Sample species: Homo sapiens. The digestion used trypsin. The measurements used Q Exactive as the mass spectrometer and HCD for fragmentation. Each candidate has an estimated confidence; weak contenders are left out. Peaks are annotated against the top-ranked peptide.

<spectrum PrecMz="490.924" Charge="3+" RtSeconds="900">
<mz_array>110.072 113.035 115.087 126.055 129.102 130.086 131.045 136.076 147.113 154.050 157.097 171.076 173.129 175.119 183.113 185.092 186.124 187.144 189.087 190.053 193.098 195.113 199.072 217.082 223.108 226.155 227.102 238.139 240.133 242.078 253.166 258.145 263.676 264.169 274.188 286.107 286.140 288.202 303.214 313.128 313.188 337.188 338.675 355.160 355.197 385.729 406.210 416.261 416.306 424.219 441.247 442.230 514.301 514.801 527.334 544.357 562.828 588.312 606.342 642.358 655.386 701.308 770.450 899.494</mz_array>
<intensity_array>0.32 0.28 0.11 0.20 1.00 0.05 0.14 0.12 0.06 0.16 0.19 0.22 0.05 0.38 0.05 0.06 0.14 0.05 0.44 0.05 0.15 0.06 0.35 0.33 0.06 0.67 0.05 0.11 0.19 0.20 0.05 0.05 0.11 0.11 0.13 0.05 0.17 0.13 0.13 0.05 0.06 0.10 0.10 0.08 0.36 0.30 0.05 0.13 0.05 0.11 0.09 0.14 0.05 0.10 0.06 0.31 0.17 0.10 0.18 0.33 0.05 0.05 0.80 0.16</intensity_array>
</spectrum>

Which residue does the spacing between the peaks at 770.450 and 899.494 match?
The two peaks differ by 129.044; this matches glutamate (E), residue mass 129.043.

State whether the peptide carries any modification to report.
Yes. The peptide carries the following: carbamylation on the N-terminus.

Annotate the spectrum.
129.102: y1-18, 130.086: y1-17, 131.045: b1, 147.113: y1, 242.078: b2-18, 264.169: y4-17(2+), 303.214: y2, 313.188: internal SPK, 337.188: internal PKE-18, 355.160: internal PEQ, 355.197: internal PKE, 385.729: y6(2+), 416.306: y3, 441.247: y7-18(2+), 442.230: internal ESPK, 514.301: y8(2+), 527.334: y4-17, 544.357: y4, 562.828: y9(2+), 606.342: y10(2+), 655.386: y5-18, 701.308: b6, 770.450: y6, 899.494: y7

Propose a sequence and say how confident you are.
* (+43.01)-SESPKEPEQLRK	high, 90%